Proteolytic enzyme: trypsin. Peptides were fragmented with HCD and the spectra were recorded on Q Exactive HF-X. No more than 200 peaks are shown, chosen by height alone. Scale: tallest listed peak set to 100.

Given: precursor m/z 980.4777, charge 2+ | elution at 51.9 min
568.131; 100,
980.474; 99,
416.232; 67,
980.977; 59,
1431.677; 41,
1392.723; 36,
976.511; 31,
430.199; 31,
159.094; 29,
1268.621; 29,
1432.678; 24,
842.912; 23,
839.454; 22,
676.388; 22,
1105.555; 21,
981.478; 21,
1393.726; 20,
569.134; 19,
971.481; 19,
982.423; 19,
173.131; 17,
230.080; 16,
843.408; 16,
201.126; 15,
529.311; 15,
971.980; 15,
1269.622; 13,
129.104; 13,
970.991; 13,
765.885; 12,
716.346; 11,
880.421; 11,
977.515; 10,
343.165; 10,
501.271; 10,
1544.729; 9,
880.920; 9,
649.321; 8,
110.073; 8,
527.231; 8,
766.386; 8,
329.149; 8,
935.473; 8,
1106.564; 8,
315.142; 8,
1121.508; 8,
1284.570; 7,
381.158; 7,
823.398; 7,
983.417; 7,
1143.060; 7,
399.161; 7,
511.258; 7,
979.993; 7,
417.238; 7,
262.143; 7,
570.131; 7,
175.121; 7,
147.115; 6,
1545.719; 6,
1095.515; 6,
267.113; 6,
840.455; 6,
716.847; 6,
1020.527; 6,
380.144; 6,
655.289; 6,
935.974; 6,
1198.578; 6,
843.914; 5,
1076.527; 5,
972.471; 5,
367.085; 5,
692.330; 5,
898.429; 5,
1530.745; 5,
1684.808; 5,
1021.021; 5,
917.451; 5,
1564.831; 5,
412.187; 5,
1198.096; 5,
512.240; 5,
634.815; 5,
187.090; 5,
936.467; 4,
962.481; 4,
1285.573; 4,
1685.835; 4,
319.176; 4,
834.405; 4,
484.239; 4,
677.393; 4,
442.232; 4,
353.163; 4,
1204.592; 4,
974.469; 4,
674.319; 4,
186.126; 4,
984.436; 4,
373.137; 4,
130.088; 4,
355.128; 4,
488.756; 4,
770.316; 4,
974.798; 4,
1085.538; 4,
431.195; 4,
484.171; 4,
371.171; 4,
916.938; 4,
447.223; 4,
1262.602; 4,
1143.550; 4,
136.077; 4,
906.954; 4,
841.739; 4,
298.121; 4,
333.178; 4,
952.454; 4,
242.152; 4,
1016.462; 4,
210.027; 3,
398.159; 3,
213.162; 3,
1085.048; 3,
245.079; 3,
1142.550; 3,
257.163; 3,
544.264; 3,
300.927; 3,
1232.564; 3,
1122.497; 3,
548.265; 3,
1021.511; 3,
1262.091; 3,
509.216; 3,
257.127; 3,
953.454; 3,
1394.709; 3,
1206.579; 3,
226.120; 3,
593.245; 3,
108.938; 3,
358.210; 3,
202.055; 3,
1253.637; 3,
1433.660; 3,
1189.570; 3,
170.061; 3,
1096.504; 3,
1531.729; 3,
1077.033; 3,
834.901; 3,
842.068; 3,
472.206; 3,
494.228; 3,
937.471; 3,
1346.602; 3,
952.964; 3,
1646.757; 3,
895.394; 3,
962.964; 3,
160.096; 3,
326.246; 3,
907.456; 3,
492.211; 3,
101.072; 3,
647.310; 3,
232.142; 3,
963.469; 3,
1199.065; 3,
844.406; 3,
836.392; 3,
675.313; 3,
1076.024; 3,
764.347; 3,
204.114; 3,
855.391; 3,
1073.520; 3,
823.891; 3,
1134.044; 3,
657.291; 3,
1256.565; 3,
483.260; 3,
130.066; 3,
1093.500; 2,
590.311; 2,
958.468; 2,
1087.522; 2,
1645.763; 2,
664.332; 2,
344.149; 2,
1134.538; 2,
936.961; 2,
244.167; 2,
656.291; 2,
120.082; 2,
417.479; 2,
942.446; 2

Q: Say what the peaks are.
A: 175.121 -> y1 +R, 232.142 -> y2 +G, 319.176 -> y3 +S, 416.232 -> y4 +P, 529.311 -> y5 +L, 676.388 -> y6 +F, 839.454 -> y7 +Y, 976.511 -> y8 +H, 488.756 -> y8(2+), 1105.555 -> y9 +E, 1268.621 -> y10 +Y, 634.815 -> y10(2+), 1431.677 -> y11 +Y, 716.346 -> y11(2+), 1530.745 -> y12 +V, 765.885 -> y12(2+), 823.398 -> y13(2+) +D, 880.421 -> y14(2+) +N, 201.126 -> b2 +SL, 430.199 -> b4 +ND, 692.330 -> b6 +VY, 855.391 -> b7 +Y, 984.436 -> b8 +E, 1121.508 -> b9 +H, 1284.570 -> b10 +Y, 1544.729 -> b12 +FL, 412.187 -> b4-H2O, 511.258 -> b5-H2O, 512.240 -> b5-NH3, 674.319 -> b6-H2O, 675.313 -> b6-NH3, 764.347 -> b12-NH3(2+), 173.131 -> a2, 971.481 -> precursor-H2O(2+), 980.474 -> precursor(2+), 230.080 -> internal ND, 267.113 -> internal EH, 329.149 -> internal NDV, 343.165 -> internal LND, 442.232 -> internal LNDV, 492.211 -> internal NDVY, 593.245 -> internal YYEH, 110.073 -> imm. H, 120.082 -> imm. F, 136.077 -> imm. Y, 417.238 -> y4 M+1, 677.393 -> y6 M+1, 716.847 -> y11(2+) M+1, 766.386 -> y12(2+) M+1, 840.455 -> y7 M+1, 880.920 -> y14(2+) M+1, 971.980 -> precursor-H2O(2+) M+1, 977.515 -> y8 M+1, 980.977 -> precursor(2+) M+1, 981.478 -> precursor(2+) M+2, 1106.564 -> y9 M+1, 1269.622 -> y10 M+1, 1285.573 -> b10 M+1, 1432.678 -> y11 M+1, 1545.719 -> b12 M+1

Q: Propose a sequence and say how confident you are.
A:
- SLNDVYYEHYFLPSGR (secure, 99%)

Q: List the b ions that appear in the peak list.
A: b2, b4, b6, b7, b8, b9, b10 and b12.

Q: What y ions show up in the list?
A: y1, y2, y3, y4, y5, y6, y7, y8, y9, y10, y11, y12, y13 and y14.

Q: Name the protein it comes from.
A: Accessory Sec system protein Asp3 (asp3, A0AB35FZ26, Leuconostoc gelidum), residues 25 to 40.